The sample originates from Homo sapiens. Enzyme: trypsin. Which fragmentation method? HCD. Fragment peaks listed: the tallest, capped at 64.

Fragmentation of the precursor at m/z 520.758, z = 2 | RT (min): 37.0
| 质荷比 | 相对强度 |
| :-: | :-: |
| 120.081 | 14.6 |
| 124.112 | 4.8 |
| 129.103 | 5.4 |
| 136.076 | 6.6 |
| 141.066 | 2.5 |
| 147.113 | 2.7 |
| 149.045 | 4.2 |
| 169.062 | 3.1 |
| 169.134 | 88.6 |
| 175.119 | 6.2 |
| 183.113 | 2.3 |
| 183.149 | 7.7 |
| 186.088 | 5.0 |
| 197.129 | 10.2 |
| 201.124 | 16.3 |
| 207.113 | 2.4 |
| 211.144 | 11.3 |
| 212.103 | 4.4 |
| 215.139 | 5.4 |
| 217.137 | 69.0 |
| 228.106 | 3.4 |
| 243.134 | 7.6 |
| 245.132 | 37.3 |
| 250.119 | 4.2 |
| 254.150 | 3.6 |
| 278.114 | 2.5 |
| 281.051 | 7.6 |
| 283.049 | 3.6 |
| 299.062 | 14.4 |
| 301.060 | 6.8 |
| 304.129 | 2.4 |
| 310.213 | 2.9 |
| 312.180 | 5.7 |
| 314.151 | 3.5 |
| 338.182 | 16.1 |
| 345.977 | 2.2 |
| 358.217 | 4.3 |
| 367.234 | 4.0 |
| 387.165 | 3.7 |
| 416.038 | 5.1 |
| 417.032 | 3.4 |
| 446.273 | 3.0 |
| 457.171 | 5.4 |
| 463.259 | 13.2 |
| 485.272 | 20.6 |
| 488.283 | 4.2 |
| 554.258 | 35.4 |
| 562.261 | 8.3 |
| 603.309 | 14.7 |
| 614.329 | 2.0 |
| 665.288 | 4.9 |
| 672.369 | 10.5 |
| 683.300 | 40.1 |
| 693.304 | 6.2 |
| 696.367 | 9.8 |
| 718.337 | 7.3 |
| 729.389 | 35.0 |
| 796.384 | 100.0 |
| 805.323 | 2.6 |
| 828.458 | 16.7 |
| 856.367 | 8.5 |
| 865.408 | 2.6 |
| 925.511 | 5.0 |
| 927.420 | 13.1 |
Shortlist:
1. LMLESEYR	99%
Mods: none
Molecular formula: C45H73N11O15S
Explained intensity: 44%
Source protein: Ankyrin repeat and SOCS box protein 7 (ASB7, Q9H672)
Protein positions: 99-106
Observed mass: 1039.501 Da
Order not fixed by the main ion series: S5-E6
Peak identities: 175.119 -> y1 | 338.182 -> y2 | 554.258 -> y4 | 683.300 -> y5 | 796.384 -> y6 | 927.420 -> y7 | 245.132 -> b2 | 358.217 -> b3 | 665.288 -> y5-H2O | 217.137 -> a2 | 215.139 -> internal-LE-CO | 243.134 -> internal-LE | 136.076 -> imm(Y)